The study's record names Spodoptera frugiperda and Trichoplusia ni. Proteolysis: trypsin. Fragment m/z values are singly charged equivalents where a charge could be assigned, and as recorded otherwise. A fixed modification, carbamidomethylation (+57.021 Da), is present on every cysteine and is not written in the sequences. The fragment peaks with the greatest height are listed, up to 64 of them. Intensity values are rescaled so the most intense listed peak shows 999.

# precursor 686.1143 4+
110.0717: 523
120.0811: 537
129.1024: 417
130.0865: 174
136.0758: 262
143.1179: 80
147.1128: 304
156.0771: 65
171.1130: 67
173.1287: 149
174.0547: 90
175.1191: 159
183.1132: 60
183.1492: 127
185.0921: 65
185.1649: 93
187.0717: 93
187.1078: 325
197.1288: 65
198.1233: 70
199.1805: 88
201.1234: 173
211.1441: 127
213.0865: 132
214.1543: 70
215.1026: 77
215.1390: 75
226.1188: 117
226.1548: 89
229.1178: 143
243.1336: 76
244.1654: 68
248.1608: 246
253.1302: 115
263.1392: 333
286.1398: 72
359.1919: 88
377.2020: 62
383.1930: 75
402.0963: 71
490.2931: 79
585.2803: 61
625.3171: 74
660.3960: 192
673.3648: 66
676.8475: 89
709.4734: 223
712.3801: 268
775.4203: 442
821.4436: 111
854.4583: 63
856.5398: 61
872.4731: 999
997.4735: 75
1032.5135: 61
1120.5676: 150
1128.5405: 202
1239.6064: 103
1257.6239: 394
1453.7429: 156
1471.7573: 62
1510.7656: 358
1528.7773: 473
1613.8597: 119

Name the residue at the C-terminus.
Lysine (K)

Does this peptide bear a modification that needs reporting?
Yes. What should be reported: deamidation on N19.

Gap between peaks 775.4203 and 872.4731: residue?
For a gap of 97.0528, the match is proline (P), with residue mass 97.0528.

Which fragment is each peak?
y1 at 147.11; y2 at 248.16; y3 at 377.20; y4 at 490.29; y6 at 660.40; y7 at 775.42; y8 at 872.47; b2 at 226.15; b10 at 1120.57; b11 at 1257.62; b13 at 1471.76; b14 at 1528.78; y1-H2O at 129.10; y1-NH3 at 130.09; y3-H2O at 359.19; y8-H2O at 854.46; b11-H2O at 1239.61; b12-H2O 2+ at 676.85; b13-H2O at 1453.74; b14-H2O at 1510.77; internal GI-CO at 143.12; internal GI at 171.11; internal PD-CO at 185.09; internal LT-H2O at 197.13; internal DL-CO at 201.12; internal PD at 213.09; internal LT at 215.14; internal DL at 229.12; internal IE at 243.13; internal N[Deamidated]GL at 286.14; internal PN[Deamidated]GL at 383.19; internal PN[Deamidated]GLIE at 625.32; Imm-H at 110.07

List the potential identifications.
KPDLHTAEVEHLTGILDPN[Deamidated]GLIETK [99%]

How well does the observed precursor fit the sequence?
Since the calculated m/z is 686.1144, the error works out to -0.1 ppm.

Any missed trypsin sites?
None.

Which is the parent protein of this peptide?
Protein 4.1 homolog isoform X1 (LOC118277426, A0A9R0DGM8, Spodoptera frugiperda), residues 2126 to 2150 (other genes whose proteins hold it: 2).

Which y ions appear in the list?
y1, y2, y3, y4, y6, y7 and y8.